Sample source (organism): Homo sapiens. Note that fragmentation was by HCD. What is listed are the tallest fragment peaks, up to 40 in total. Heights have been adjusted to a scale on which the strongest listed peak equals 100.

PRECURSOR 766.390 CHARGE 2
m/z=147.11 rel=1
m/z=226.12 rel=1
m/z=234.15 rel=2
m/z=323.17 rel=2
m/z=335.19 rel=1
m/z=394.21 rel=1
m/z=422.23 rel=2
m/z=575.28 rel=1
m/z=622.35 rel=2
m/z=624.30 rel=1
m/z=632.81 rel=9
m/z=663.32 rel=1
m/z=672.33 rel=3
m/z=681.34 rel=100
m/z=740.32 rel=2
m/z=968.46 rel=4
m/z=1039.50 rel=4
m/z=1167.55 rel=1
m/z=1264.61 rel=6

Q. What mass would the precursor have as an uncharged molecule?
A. It comes to 1530.765 Da, via (m/z − 1.00728) × 2.

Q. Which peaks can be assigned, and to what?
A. 681.34 (y14^2) | 632.81 (y13^2) | 1264.61 (y13) | 1039.50 (y11) | 968.46 (y10) | 672.33 (y14-H2O^2) | 622.35 (y6) | 422.23 (y4) | 234.15 (y2) | 323.17 (PPQ internal) | 226.12 (PQ internal) | 394.21 (PPQA internal) | 575.28 (y12-H2O^2) | 335.19 (y3) | 1167.55 (y12) | 624.30 (y13-NH3^2) | 147.11 (y1)

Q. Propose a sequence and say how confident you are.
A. GLPPQAGSSDSLSTSK
Estimated confidence: 0.99
Not ruled out: -

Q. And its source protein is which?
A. Protein AF-17 (MLLT6, P55198), residues 780 to 795.

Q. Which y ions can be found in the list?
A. y1, y2, y3, y4, y6, y10, y11, y12, y13 and y14.